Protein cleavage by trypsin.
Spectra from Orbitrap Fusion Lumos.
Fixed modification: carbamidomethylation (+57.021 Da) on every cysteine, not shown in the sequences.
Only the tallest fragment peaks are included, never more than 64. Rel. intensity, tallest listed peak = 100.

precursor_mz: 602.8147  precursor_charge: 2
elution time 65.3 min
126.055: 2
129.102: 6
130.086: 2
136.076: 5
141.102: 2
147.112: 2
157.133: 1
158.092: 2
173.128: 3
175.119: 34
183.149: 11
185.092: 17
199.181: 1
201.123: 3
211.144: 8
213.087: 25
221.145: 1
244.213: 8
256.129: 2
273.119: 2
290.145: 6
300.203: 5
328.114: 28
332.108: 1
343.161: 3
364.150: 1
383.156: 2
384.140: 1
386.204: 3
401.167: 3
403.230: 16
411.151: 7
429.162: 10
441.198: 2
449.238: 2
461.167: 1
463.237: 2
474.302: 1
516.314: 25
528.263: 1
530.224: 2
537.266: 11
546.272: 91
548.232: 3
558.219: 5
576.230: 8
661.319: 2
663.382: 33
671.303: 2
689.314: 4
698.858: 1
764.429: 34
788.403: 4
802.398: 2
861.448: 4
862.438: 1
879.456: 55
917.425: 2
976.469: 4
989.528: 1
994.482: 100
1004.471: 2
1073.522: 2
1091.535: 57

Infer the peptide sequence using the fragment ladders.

Precursor at m/z 602.8147 and 2+, hence neutral mass 1203.615 Da.

y-ion series, C-terminus onward, starting at 19.018 (water plus a proton):
y1 175.119: +156.101 = R
y2 290.145: +115.026 = D
y3 403.230: +113.085 = L/I
y4 516.314: +113.084 = L/I
y5 663.382: +147.068 = F
y6 764.429: +101.047 = T
y7 879.456: +115.027 = D
y8 994.482: +115.026 = D
y9 1091.535: +97.053 = P
Delta mass, final y ion to intact peptide (MH+): 113.09 = L/I

b series, read from the N-terminus, beginning at a proton (1.007):
b2 211.144: +210.137 = possibly L/I + P
b4 441.198: +230.054 = a mass that would fit D + D
b6 689.314: +248.116 = possibly F + T
b7 802.398: +113.084 = L/I
From the final b ion to the full peptide (MH+, water subtracted): 384.21 = an unresolved gap

Match = IPDDTFILDR, mass (calc.) = 1203.614 Da. The steps do not tell L from I, so the letters chosen there are not shown by the ladders.

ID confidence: near certain
Labelled peaks: y1-NH3 158.092 | y1 175.119 | a2 183.149 | int. PD-CO 185.092 | b2 211.144 | int. PD 213.087 | y2-NH3 273.119 | y2 290.145 | int. PDD 328.114 | int. DDT 332.108 | int. DTF 364.150 | y3-NH3 386.204 | y3 403.230 | int. PDDT 429.162 | b4 441.198 | y4 516.314 | y9-H2O²⁺ 537.266 | y9²⁺ 546.272 | int. PDDTF 576.230 | a6 661.319 | y5 663.382 | b6-H2O 671.303 | b6 689.314 | y6 764.429 | b7 802.398 | y7-H2O 861.448 | y7-NH3 862.438 | y7 879.456 | y8-H2O 976.469 | y8 994.482 | y9-H2O 1073.522 | y9 1091.535